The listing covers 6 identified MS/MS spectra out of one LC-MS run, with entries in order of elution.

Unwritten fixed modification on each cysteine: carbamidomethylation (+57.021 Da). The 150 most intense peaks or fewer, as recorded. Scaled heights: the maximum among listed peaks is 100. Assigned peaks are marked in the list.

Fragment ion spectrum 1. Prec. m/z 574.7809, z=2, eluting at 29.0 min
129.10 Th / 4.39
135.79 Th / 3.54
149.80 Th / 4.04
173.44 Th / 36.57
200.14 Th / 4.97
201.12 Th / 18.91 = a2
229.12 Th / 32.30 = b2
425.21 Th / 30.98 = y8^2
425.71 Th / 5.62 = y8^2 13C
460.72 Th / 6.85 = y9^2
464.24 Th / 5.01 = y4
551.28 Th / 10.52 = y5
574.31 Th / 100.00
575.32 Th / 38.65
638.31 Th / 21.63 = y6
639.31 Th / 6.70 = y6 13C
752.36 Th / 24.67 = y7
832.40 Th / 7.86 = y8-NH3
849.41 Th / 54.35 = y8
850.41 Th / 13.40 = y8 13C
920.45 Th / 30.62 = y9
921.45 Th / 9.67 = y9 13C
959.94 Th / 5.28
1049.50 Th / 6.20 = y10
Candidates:
- VEAPNSSTTSR (prob. 0.99)

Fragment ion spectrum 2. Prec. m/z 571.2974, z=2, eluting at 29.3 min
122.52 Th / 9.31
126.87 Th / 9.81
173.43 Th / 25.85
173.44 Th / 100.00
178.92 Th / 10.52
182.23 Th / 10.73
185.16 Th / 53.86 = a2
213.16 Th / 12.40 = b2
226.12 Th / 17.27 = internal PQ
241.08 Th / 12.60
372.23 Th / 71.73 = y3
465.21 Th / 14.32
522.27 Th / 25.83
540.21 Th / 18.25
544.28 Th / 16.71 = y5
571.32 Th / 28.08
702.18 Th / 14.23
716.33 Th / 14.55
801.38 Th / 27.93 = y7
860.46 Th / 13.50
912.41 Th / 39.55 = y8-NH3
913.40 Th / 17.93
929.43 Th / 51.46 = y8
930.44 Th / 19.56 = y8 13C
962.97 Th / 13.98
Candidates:
- VIQEQGDPQK (prob. 0.90)

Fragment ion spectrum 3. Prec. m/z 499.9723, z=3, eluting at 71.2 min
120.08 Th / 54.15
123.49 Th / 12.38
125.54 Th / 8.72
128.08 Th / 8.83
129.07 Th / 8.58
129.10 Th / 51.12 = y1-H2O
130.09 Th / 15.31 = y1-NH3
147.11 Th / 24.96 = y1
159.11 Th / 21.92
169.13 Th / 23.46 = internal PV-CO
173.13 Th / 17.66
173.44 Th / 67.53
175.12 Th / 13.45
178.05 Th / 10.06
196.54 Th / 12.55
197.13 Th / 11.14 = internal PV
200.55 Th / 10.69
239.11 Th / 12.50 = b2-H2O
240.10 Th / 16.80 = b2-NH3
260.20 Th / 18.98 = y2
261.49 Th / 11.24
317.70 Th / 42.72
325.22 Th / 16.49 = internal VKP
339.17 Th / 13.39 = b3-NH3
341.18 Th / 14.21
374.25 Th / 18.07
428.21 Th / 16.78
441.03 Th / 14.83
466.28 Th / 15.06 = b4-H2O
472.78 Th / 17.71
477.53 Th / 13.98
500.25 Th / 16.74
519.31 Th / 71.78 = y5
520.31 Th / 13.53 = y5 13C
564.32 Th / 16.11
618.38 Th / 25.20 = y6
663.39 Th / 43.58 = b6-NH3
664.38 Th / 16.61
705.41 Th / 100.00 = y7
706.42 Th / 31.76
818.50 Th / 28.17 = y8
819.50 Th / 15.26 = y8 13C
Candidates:
- QQVKPVISVTSALK (prob. 0.90)

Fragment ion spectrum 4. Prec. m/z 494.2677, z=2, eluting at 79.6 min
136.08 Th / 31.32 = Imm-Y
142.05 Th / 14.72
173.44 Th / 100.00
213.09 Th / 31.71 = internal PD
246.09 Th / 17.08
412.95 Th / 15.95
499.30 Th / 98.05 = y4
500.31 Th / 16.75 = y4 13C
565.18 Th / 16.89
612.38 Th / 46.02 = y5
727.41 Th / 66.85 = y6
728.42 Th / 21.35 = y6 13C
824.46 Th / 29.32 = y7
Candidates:
- YPDLPINR (prob. 0.99)

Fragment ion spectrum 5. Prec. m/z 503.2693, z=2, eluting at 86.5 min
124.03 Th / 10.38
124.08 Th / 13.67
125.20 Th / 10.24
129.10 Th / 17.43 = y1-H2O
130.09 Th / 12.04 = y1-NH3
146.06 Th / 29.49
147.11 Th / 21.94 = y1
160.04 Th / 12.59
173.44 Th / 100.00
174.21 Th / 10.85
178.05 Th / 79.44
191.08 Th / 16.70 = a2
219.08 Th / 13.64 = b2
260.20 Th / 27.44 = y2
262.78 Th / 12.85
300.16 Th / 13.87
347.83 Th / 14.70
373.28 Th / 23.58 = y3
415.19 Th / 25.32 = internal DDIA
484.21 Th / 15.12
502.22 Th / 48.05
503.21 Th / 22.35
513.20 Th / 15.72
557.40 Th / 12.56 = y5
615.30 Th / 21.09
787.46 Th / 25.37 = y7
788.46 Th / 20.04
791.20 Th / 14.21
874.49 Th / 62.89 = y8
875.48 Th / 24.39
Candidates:
- MSDDIAILK (prob. 0.99)

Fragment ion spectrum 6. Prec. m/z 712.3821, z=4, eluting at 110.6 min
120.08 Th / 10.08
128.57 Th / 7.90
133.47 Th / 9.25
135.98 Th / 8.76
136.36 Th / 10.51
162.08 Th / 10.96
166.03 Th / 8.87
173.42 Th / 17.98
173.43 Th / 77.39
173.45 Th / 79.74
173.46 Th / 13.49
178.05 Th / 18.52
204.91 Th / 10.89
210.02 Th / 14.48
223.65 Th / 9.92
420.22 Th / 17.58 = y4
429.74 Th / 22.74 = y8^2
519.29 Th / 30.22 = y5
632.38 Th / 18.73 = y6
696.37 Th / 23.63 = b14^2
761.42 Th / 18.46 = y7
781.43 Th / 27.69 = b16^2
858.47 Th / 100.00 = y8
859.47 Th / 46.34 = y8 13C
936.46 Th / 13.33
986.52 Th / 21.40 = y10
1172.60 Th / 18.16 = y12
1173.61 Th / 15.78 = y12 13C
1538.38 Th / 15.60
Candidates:
- GHKEIINTIDGVGGLGIGEGAPEIVTGSR (prob. 0.90)

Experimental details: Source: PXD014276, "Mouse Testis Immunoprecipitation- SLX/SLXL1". The sample analysed here came from Mus musculus. The sample: material: testis lysate; treatment: SLX/SLXL1 antibody immunoprecipitation. For digestion, trypsin was used. Ion dissociation was performed by HCD.